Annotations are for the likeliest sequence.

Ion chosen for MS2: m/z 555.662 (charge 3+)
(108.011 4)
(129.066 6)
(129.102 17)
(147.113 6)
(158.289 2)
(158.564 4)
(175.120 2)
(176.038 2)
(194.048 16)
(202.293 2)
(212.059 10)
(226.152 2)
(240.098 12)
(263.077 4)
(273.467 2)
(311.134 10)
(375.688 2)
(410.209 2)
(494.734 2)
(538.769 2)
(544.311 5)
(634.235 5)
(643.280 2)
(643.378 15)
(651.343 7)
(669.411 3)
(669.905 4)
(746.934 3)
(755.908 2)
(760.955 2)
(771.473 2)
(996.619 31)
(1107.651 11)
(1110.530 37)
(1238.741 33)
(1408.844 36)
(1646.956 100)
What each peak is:
  147.113 y1
  643.378 y6
  771.473 y7
  996.619 y9
  1238.741 y11
  669.411 y12^2
  1408.844 y13
  129.102 y1-H2O
  1107.651 y10-H2O
  240.098 b2-NH3
  311.134 b3-NH3
  651.343 b6-H2O
Likeliest peptide: QQAVIEPKKPQATVK
Estimated confidence: very high
Also possible: nothing close
Modifications: none
Formula: C74H129N21O22
Monoisotopic mass: 1663.9621 Da
Intensity explained: 45%
Protein: Cell division protein DamX (damX, Q8X826)
Order taken from the database: I5-E6, P7-K8, P10-V14

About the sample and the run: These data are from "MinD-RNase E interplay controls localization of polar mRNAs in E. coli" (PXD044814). The sample material stems from Escherichia coli. Conditions of this sample: strain: chi1488 (minicell-producing); material: minicells (cell poles); extract: anti-GFP pull-down of MS2-GFP-bound RNA, on-bead tryptic digest. Protein cleavage by trypsin. For these measurements the instrument was Q Exactive Plus. Multiply charged fragments may be listed at their singly charged m/z, since the data were charge-deconvoluted.